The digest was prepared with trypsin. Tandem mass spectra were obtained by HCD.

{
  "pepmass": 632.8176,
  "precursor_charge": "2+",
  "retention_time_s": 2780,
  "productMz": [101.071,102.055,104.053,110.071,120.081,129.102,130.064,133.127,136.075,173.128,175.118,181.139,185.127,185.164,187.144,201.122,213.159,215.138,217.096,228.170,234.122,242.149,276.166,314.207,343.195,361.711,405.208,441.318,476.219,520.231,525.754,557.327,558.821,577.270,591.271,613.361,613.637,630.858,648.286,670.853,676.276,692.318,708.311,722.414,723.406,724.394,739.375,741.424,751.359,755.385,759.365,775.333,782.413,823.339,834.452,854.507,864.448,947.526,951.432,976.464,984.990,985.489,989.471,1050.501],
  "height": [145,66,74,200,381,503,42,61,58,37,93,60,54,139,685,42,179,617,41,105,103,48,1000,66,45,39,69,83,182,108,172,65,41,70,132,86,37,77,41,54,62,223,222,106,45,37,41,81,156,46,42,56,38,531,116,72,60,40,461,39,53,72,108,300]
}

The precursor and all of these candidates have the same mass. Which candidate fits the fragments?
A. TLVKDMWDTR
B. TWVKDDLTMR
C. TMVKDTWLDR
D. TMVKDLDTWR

A - TLVKDMWDTR. How many b and y ions does each candidate match? 13 for A, 1 for B, 1 for C and 2 for D.

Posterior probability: 0.99
Explained peaks: M immonium = 104.053 | y1 = 175.118 | int LV-CO = 185.164 | a2 = 187.144 | int LV = 213.159 | b2 = 215.138 | int VK = 228.170 | y2 = 276.166 | b3 = 314.207 | int VKD = 343.195 | y7^2 = 476.219 | y8^2 = 525.754 | b5 = 557.327 | y4 = 577.270 | y5 = 708.311 | y6 = 823.339 | y7 = 951.432 | b8 = 989.471 | y8 = 1050.501